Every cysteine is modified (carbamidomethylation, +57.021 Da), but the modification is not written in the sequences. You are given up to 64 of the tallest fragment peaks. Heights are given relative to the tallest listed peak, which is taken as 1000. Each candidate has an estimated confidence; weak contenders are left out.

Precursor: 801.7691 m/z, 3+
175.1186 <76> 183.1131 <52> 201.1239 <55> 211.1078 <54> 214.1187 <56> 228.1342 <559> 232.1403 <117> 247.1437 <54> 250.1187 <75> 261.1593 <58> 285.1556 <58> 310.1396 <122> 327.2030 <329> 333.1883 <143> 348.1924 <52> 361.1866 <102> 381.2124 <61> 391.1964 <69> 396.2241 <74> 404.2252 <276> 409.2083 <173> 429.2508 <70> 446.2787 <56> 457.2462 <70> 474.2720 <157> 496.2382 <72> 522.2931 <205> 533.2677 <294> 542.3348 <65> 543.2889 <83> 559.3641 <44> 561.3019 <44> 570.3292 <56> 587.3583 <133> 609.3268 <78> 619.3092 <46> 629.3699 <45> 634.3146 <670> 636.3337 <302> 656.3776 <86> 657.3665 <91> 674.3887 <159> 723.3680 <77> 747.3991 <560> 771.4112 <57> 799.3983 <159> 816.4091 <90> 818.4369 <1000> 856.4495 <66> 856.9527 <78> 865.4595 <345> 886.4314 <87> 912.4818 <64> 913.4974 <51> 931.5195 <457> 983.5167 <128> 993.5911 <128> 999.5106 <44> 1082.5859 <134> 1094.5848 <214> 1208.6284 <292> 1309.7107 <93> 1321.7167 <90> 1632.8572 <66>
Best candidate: LNVFLSPPDVINYLALTEATGR
P(correct): 99%
Error: +0.4 ppm
Bond coverage: 19 of 21
Organism: Homo sapiens
Precursor neutral mass: 2402.285 Da
Peak identities: 175.1186 y1 | 183.1131 int. LS-H2O | 201.1239 int. LS | 211.1078 b2-NH3 | 214.1187 int. NV | 228.1342 b2 | 232.1403 y2 | 247.1437 int. VF | 261.1593 int. FL | 310.1396 int. PPD | 327.2030 b3 | 333.1883 y3 | 348.1924 int. FLS | 361.1866 int. NVF | 391.1964 int. INY | 404.2252 y4 | 409.2083 int. PPDV | 446.2787 a4 | 457.2462 b4-NH3 | 474.2720 b4 | 522.2931 int. PPDVI | 533.2677 y5 | 559.3641 a5 | 570.3292 b5-NH3 | 587.3583 b5 | 634.3146 y6 | 636.3337 int. PPDVIN | 656.3776 b6-H2O | 657.3665 b6-NH3 | 674.3887 b6 | 747.3991 y7 | 818.4369 y8 | 856.4495 y16-H2O++ | 856.9527 y16-NH3++ | 865.4595 y16++ | 931.5195 y9 | 983.5167 b9 | 1082.5859 b10 | 1094.5848 y10 | 1208.6284 y11 | 1309.7107 b12 | 1321.7167 y12 | 1632.8572 y15

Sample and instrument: Sample organism: Homo sapiens. The sample: material: high-grade serous ovarian tumour tissue; clinical group: high-grade serous ovarian cancer. The digestion used trypsin. Fragmentation mode: HCD.